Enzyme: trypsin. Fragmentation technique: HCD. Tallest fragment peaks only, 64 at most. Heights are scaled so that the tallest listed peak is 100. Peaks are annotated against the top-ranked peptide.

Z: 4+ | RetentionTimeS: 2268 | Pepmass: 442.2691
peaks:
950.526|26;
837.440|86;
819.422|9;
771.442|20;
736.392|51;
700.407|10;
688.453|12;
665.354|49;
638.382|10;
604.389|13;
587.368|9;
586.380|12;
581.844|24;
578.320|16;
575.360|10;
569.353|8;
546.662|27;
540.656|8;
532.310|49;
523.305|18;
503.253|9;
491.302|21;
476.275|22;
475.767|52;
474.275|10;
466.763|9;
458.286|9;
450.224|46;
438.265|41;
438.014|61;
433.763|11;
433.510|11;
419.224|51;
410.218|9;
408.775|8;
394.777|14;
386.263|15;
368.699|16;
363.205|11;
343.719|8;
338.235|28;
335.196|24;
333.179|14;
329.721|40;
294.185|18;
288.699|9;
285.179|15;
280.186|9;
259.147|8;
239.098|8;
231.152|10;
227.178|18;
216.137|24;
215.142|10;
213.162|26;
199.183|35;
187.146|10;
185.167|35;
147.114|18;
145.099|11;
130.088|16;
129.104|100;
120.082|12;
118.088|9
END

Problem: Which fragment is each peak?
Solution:
m/z 147.114: y1
m/z 335.196: y3
m/z 450.224: y4
m/z 578.320: y5
m/z 665.354: y6
m/z 333.179: y6^2
m/z 736.392: y7
m/z 368.699: y7^2
m/z 837.440: y8
m/z 419.224: y8^2
m/z 950.526: y9
m/z 475.767: y9^2
m/z 532.310: y10^2
m/z 581.844: y11^2
m/z 638.382: y12^2
m/z 546.662: y15^3
m/z 363.205: b3
m/z 491.302: b4
m/z 604.389: b5
m/z 408.775: b7^2
m/z 540.656: b15^3
m/z 129.104: y1-H2O
m/z 130.088: y1-NH3
m/z 819.422: y8-H2O
m/z 410.218: y8-H2O^2
m/z 466.763: y9-H2O^2
m/z 523.305: y10-H2O^2
m/z 259.147: b2-NH3
m/z 474.275: b4-NH3
m/z 586.380: b5-H2O
m/z 294.185: b5-NH3^2
m/z 343.719: b6-NH3^2
m/z 438.014: precursor-NH3^4
m/z 185.167: internal-LV-CO
m/z 187.146: internal-LT-CO
m/z 199.183: internal-LL-CO
m/z 213.162: internal-LV
m/z 215.142: internal-LT
m/z 216.137: internal-SK
m/z 227.178: internal-LL
m/z 120.082: immonium F
m/z 438.265: precursor-NH3^4 iso1

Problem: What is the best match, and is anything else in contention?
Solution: KFSKLVLLTASKDSTK (confidence 99%)

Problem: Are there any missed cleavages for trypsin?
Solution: Count: 3. Location: after K1, K4 and K12.

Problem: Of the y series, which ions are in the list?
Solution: y1, y3, y4, y5, y6, y7, y8, y9, y10, y11, y12 and y15.

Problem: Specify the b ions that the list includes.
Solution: b3, b4, b5, b7 and b15.

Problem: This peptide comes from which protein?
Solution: FLYWCH family member 2 (FLYWCH2, Q96CP2), residues 38 to 53.